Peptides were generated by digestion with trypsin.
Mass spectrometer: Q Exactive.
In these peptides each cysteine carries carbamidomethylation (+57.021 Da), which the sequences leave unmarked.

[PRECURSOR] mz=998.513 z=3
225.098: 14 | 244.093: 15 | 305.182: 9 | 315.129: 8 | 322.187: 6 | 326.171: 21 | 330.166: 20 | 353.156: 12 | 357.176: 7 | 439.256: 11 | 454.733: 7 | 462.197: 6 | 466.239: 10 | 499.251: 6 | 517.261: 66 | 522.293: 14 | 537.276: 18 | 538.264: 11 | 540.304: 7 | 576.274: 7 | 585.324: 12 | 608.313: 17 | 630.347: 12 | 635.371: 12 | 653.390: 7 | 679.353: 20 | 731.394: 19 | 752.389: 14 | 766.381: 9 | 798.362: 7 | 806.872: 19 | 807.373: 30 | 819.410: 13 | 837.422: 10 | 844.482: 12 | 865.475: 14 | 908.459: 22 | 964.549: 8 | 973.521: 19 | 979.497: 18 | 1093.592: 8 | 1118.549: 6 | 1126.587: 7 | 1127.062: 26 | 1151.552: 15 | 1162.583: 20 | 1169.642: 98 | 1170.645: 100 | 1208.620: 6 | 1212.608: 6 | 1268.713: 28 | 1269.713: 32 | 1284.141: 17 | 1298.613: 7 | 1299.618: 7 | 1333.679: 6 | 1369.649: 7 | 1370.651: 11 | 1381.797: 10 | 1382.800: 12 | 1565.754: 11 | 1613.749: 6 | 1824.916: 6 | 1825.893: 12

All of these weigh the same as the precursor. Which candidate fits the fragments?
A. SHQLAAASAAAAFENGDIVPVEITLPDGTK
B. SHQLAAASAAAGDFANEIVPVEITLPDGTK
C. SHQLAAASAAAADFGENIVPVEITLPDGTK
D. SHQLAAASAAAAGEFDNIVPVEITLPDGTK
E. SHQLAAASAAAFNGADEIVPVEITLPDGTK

B - SHQLAAASAAAGDFANEIVPVEITLPDGTK. How many b and y ions does each candidate match? 23 for A, 26 for B, 24 for C, 23 for D and 23 for E.

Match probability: 99%
Fragment matches:
* 1170.645 = y(11) iso1
* 1169.642 = y(11)
* 517.261 = y(5)
* 1269.713 = y(12) iso1
* 807.373 = b(17)²⁺ iso1
* 1268.713 = y(12)
* 908.459 = b(10)
* 326.171 = int. PVE
* 679.353 = b(7)
* 973.521 = y(9)
* 731.394 = y(7)
* 806.872 = b(17)²⁺
* 537.276 = b(5)
* 979.497 = b(11)
* 608.313 = b(6)
* 1151.552 = b(13)
* 244.093 = int. NE
* 225.098 = b(2)
* 819.410 = b(9)-H2O
* 844.482 = y(8)
* 630.347 = y(6)
* 585.324 = y(11)²⁺
* 1382.800 = y(13) iso1
* 353.156 = b(3)
* 439.256 = int. EIVP
* 1370.651 = b(15) iso1
* 1381.797 = y(13)
* 466.239 = b(4)
* 837.422 = b(9)
* 305.182 = y(3)
* 766.381 = b(8)
* 315.129 = int. ANE
* 653.390 = int. PVEITL
* 1369.649 = b(15)
* 576.274 = b(13)²⁺
* 540.304 = int. PVEIT
* 357.176 = int. NEI
* 1299.618 = b(14) iso1
* 1298.613 = b(14)
* 454.733 = b(10)²⁺
* 798.362 = b(17)-NH3²⁺
* 462.197 = int. FANE
* 499.251 = y(5)-H2O
Probable second peptide in the scan: TVEVGSVAPDFSLKDQNNEVITLSEFR/3 at m/z 998.84, with y(2) 322.187, b(3) 330.166, y(4) 538.264, y(6) 752.389, y(7) 865.475, y(8) 964.549, y(9) 1093.592